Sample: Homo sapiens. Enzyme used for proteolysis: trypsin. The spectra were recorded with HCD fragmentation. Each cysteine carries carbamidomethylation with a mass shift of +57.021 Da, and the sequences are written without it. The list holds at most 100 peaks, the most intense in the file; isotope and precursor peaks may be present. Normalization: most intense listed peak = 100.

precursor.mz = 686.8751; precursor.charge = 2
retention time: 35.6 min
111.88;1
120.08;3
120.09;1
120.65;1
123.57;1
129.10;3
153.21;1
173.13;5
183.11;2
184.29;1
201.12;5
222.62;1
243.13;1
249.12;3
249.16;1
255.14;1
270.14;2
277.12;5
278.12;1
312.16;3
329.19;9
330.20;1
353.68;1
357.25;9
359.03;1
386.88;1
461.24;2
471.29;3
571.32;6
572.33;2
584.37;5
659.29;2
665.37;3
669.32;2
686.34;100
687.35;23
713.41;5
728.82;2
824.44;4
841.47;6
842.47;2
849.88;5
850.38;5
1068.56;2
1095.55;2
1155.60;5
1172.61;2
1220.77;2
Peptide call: VTSSR(+0.98)QELNPLK
ID confidence: confident
PTMs: citrullination on R5 | Chemical formula: C58H101N17O21 | Share of listed intensity explained: 25% | Cleavages seen: 6 of 11 | Protein match: Extracellular glycoprotein lacritin (LACRT, Q9GZZ8) | Residues: 74-85 | Taxon: Homo sapiens | Neutral mass: 1371.736 Da | Order not fixed by the main ion series: V1-T2, S3-R5, P10-K12
Fragment ions: 129.10 [y1-H2O], 173.13 [a2], 183.11 [b2-H2O], 201.12 [b2], 243.13 [int EL], 270.14 [b3-H2O], 357.25 [y3], 471.29 [y4], 584.37 [y5], 713.41 [y6], 824.44 [y7-NH3], 841.47 [y7], 842.47 [y7 isotope], 1068.56 [y9-NH3], 1095.55 [b10-H2O], 1155.60 [y10-NH3], 1172.61 [y10]